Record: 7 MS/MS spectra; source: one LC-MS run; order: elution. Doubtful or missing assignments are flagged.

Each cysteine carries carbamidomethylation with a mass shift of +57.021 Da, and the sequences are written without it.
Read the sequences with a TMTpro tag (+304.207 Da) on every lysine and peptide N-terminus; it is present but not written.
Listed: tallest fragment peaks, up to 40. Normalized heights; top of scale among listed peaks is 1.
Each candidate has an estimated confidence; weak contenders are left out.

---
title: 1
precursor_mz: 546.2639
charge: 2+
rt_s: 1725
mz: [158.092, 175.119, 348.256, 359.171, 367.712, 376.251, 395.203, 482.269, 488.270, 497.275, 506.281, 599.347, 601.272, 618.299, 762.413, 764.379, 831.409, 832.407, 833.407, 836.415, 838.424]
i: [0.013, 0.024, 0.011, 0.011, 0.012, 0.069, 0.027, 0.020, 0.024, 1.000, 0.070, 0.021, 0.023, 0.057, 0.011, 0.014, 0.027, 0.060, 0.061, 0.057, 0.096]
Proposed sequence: APGS[Phospho]YGR 0.75
Peak labels: y1-NH3 at 158.092, y1 at 175.119, a1 at 348.256, b1 at 376.251, y3 at 395.203, prec-H3PO4++ at 497.275, b4-H3PO4 at 599.347, y6-H3PO4 at 618.299, b5-H3PO4 at 762.413

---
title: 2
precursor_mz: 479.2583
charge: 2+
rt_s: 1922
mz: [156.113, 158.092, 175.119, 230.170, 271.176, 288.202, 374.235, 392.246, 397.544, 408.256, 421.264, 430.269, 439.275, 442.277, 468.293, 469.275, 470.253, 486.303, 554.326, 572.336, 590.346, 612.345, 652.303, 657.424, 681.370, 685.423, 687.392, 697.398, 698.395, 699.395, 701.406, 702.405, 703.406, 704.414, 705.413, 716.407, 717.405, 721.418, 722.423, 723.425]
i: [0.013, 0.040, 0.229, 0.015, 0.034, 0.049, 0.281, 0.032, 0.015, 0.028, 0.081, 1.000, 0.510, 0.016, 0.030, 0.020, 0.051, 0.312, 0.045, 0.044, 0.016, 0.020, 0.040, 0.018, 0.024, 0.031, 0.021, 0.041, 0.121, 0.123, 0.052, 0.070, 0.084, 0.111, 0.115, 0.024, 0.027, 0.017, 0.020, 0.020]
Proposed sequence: no peptide assigned

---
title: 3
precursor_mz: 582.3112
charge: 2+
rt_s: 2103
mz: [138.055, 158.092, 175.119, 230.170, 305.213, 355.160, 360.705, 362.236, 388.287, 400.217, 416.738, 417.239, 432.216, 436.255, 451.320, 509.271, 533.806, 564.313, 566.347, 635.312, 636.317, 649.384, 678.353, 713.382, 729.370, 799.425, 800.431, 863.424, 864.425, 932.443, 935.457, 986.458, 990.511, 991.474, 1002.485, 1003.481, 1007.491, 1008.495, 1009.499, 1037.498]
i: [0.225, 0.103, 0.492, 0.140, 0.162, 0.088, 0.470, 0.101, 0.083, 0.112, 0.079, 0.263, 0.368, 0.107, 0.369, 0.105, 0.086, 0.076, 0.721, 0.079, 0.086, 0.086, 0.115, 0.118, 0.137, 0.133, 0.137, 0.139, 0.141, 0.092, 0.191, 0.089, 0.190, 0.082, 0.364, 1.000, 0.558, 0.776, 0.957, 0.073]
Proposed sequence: unknown

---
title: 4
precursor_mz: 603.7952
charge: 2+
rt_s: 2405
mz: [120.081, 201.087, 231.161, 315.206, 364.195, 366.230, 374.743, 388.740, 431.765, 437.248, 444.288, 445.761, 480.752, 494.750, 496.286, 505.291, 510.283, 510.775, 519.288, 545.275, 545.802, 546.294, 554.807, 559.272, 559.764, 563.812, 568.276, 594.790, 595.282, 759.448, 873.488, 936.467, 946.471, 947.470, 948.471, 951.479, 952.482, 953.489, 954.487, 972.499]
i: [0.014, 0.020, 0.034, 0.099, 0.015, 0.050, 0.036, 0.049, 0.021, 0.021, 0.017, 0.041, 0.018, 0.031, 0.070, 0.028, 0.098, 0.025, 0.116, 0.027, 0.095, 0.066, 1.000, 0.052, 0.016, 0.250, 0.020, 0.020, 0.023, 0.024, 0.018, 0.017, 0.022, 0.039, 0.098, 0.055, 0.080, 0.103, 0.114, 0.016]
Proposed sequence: none found

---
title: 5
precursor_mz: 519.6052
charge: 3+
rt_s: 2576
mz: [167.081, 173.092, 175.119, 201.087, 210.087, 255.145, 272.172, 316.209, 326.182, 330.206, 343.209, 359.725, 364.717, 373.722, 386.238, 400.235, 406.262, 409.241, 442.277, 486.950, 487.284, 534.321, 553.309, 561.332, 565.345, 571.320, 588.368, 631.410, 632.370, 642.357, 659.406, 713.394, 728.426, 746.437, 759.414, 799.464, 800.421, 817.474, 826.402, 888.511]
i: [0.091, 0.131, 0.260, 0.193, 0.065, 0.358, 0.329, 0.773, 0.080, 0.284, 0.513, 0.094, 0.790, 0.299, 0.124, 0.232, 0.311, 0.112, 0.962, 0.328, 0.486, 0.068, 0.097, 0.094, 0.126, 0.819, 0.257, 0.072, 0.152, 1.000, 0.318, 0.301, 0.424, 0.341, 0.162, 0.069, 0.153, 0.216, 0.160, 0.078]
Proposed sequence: TLS[Phospho]ASAAEVAPR 0.98
Precursor mass error: +0.4 ppm
Peak labels: AE-CO internal at 173.092, y1 at 175.119, AE internal at 201.087, y2-NH3 at 255.145, y2 at 272.172, y3-NH3 at 326.182, y3 at 343.209, b1 at 406.262, y4 at 442.277, prec-H3PO4+++ at 486.950, prec-H3PO4+++ M+1 at 487.284, y5-H2O at 553.309, y5 at 571.320, b3-H3PO4 at 588.368, y6 at 642.357, b4-H3PO4 at 659.406, y7 at 713.394, b5-H3PO4 at 746.437, y8 at 800.421, b6-H3PO4 at 817.474, b5-H2O at 826.402, b7-H3PO4 at 888.511

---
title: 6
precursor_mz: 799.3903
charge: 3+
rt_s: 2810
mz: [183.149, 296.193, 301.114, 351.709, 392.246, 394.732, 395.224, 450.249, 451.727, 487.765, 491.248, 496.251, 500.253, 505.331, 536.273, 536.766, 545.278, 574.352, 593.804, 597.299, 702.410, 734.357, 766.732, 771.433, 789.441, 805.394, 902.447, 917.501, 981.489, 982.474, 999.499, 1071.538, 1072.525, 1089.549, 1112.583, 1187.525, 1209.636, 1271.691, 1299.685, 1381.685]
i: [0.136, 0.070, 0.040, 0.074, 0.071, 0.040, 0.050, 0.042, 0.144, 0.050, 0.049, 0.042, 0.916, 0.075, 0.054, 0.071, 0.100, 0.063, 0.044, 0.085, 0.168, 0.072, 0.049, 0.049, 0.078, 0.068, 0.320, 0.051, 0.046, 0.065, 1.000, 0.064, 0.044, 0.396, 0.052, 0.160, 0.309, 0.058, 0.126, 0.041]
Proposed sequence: SLS[Phospho]QSQGDPLPPAHTGTYR 0.90; else SLSQS[Phospho]QGDPLPPAHTGTYR 0.05
Precursor mass error: -0.1 ppm
Peak labels, taking the likeliest candidate: QGD internal at 301.114, b1 at 392.246, y8++ at 451.727, y9-H2O++ at 491.248, y4 at 496.251, y9++ at 500.253, b2 at 505.331, b3-H3PO4 at 574.352, y5 at 597.299, b4-H3PO4 at 702.410, y6 at 734.357, prec-H3PO4+++ at 766.732, b5-H3PO4 at 789.441, y7 at 805.394, y8 at 902.447, b6-H3PO4 at 917.501, y9-H2O at 981.489, y9-NH3 at 982.474, y9 at 999.499, b8-H3PO4 at 1089.549, y10 at 1112.583, b8 at 1187.525, y11 at 1209.636, b10-H3PO4 at 1299.685, y13 at 1381.685

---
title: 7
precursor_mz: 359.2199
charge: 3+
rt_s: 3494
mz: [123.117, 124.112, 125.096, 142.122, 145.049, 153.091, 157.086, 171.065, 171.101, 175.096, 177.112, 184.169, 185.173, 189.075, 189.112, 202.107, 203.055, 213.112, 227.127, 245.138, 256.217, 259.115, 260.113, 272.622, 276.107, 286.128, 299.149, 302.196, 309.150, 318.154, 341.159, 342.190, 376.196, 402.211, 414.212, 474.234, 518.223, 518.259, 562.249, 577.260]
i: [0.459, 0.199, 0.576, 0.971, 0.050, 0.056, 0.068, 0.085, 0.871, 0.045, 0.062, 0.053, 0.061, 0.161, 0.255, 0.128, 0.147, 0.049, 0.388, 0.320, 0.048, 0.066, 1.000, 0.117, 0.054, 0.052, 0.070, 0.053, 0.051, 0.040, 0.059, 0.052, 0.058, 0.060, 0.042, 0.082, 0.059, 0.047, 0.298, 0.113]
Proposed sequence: unassigned

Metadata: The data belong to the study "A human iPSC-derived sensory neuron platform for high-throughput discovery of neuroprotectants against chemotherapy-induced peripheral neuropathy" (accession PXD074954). The sample is from Homo sapiens. SDS lysis, reduction/alkylation, methanol/chloroform precipitation, Lys-C/trypsin digestion, Fe-NTA phosphopeptide enrichment, TMTpro 18plex labelling, high-pH reversed-phase fractionation into 24 fractions, LC-MS/MS on Orbitrap Ascend. The sample was digested using trypsin. Recorded with HCD fragmentation (instrument: Orbitrap Ascend).